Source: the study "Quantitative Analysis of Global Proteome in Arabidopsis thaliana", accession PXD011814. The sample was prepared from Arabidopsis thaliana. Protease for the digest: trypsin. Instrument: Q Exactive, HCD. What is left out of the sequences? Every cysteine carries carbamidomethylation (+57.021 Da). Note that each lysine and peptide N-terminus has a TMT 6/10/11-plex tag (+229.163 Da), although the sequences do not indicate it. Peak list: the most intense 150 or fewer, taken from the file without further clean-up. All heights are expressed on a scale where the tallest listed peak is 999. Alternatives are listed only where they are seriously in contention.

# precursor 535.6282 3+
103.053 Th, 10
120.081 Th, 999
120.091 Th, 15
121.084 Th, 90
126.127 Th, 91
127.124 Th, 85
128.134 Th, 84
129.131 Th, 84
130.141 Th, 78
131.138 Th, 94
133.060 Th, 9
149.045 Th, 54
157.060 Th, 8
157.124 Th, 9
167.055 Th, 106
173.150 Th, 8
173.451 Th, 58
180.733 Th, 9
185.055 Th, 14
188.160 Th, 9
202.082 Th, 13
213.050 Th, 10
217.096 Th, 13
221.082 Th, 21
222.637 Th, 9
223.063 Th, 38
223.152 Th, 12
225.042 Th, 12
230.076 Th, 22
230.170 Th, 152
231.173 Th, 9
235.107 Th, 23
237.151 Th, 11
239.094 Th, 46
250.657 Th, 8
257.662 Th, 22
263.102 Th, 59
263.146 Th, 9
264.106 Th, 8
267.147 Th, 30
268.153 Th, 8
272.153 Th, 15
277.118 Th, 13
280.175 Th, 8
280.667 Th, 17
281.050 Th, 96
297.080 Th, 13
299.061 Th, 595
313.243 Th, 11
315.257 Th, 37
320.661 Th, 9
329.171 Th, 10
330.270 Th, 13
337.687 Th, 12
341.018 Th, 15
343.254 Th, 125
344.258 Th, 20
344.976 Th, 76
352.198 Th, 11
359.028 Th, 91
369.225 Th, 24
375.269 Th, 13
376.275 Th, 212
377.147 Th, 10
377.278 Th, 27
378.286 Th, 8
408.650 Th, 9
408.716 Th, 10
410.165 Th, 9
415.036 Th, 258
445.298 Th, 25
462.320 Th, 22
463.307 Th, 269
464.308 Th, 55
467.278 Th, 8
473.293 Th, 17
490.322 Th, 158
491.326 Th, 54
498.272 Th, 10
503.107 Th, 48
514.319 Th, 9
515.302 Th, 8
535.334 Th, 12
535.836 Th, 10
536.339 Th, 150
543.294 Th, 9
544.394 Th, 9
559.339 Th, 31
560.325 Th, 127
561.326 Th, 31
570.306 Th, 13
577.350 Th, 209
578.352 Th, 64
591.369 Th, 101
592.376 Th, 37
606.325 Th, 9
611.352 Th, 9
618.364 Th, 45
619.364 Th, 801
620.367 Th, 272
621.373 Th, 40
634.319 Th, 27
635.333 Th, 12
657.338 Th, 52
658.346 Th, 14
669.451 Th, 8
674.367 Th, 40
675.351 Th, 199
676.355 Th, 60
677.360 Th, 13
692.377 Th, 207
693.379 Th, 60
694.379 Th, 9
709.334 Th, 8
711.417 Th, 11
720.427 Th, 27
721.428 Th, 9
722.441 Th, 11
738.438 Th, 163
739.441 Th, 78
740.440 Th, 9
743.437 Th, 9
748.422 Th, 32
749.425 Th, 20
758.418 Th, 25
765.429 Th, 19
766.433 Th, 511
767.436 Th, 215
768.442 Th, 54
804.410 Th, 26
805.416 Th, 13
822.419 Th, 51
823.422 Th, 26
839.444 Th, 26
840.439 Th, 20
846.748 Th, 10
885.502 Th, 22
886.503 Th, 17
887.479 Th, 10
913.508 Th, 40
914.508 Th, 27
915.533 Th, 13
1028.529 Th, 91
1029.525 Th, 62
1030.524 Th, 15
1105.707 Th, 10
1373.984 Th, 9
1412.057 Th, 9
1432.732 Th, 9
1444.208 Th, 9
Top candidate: LFEFFDNSK (prob. 0.99)
PTMs: only the fixed ones
Molecular formula: C71[13C]8H115N13[15N]2O20
Calculated mass: 1603.8652 Da
Share of listed intensity explained: 72%
Cleavages seen: 8 of 8
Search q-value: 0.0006
Observed mass: 1603.863 Da
Residues whose order the peaks leave open: none
Peak labels:
120.08	imm F
121.08	imm F iso1
126.13	reporter ion
127.12	reporter ion
128.13	reporter ion
129.13	reporter ion
130.14	reporter ion
131.14	reporter ion
202.08	int. NS
223.15	y2-18^2
230.08	int. DN
230.17	intact tag
231.17	intact tag iso1
235.11	int. FD-28
263.10	int. FD
264.11	int. FD iso1
277.12	int. FE
280.18	y3-18^2
280.67	y3-17^2
315.26	a1
337.69	y4-18^2
343.25	b1
344.26	b1 iso1
376.28	y1
377.15	int. FDN
377.28	y1 iso1
445.30	y2-18
463.31	y2
464.31	y2 iso1
490.32	b2
491.33	b2 iso1
559.34	y3-18
560.33	y3-17
561.33	y3-17 iso1
577.35	y3
578.35	y3 iso1
591.37	a3
592.38	a3 iso1
619.36	b3
620.37	b3 iso1
621.37	b3 iso2
674.37	y4-18
675.35	y4-17
676.36	y4-17 iso1
677.36	y4-17 iso2
692.38	y4
693.38	y4 iso1
694.38	y4 iso2
738.44	a4
739.44	a4 iso1
740.44	a4 iso2
748.42	b4-18
749.43	b4-18 iso1
766.43	b4
767.44	b4 iso1
768.44	b4 iso2
822.42	y5-17
823.42	y5-17 iso1
839.44	y5
885.50	a5
886.50	a5 iso1
913.51	b5
914.51	b5 iso1
1028.53	b6
1029.53	b6 iso1
1030.52	b6 iso2